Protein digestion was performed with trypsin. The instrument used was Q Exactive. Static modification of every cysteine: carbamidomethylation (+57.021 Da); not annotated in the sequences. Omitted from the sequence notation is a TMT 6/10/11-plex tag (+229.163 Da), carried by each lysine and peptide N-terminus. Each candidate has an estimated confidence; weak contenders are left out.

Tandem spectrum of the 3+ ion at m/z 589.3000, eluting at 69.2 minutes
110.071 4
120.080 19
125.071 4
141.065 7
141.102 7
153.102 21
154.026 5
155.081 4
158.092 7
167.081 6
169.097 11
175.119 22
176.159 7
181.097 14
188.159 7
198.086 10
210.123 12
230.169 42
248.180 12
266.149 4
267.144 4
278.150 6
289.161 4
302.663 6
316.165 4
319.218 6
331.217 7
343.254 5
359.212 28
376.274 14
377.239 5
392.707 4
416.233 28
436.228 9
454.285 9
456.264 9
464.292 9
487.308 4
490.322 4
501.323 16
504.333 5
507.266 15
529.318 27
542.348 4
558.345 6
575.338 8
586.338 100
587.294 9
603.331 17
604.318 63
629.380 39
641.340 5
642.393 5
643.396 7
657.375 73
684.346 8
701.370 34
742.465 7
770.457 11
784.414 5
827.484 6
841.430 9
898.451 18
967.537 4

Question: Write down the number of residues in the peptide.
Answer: Its length is 15 residues.

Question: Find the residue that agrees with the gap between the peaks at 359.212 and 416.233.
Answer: Gap of 57.021 observed, consistent with residue mass 57.021 for glycine (G).

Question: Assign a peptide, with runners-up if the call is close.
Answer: EGIGAIGGT[Phospho]PPAFNR [very strong]

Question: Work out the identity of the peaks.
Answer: immonium F (120.080), int(PA-CO) (141.102), y1-NH3+ (158.092), int(PA) (169.097), y1+ (175.119), intact tag (230.169), int(PPA) (266.149), y2+ (289.161), y5++ (302.663), int(PAF) (316.165), a1+ (331.217), b1+ (359.212), y7-H3PO4++ (392.707), b2+ (416.233), y3+ (436.228), a3+ (501.323), y4+ (507.266), b3+ (529.318), a4+ (558.345), b4+ (586.338), y5-NH3+ (587.294), y5+ (604.318), a5+ (629.380), b5+ (657.375), y6-NH3+ (684.346), y6+ (701.370), a6+ (742.465), b6+ (770.457), y7-H3PO4+ (784.414), b7+ (827.484), y8-H3PO4+ (841.430), y9-H3PO4+ (898.451), b9-H3PO4+ (967.537)

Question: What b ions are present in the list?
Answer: b1, b2, b3, b4, b5, b6 and b7.

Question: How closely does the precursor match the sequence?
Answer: Calculation gives m/z 589.2994, hence an error of +1.1 ppm.

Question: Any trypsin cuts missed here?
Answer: There are none.

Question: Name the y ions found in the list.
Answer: y1, y2, y3, y4, y5 and y6.